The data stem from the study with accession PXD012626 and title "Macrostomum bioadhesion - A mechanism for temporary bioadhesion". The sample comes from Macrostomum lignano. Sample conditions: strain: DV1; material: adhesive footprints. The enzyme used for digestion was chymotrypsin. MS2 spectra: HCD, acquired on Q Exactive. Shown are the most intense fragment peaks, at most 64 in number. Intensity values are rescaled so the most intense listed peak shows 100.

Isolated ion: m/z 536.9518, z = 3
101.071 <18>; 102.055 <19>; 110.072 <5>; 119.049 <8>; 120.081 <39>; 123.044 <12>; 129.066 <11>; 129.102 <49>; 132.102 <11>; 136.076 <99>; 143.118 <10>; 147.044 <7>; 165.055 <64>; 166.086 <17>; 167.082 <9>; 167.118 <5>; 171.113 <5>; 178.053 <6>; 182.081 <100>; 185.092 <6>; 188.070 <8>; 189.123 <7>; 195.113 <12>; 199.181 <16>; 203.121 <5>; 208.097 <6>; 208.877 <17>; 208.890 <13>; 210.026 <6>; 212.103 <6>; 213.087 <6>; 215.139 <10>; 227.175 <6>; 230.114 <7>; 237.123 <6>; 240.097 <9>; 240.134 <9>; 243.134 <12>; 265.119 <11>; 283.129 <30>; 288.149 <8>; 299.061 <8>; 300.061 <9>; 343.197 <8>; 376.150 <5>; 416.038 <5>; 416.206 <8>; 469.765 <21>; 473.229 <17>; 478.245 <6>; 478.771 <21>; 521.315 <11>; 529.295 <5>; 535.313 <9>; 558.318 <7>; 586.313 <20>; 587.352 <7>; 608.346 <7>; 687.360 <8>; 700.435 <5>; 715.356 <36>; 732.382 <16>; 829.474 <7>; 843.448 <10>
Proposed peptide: RMQGLEKLIEQTY [near certain, 99%]
Bonds covered: 10 of 12 | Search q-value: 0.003 | Precursor neutral mass: 1607.834 Da
Labelled peaks: 101.071 immonium Q, 102.055 immonium E, 136.076 immonium Y, 143.118 int. GL-CO, 171.113 int. GL, 182.081 y1, 199.181 int. LI-CO, 212.103 int. QT-H2O, 215.139 int. LE-CO, 227.175 int. LI, 230.114 int. QT, 243.134 int. LE, 265.119 y2-H2O, 283.129 y2, 288.149 b2, 416.206 b3, 469.765 b8-H2O^2, 473.229 b4, 478.771 b8^2, 535.313 b9^2, 558.318 a5, 586.313 b5, 687.360 a6, 715.356 b6, 843.448 b7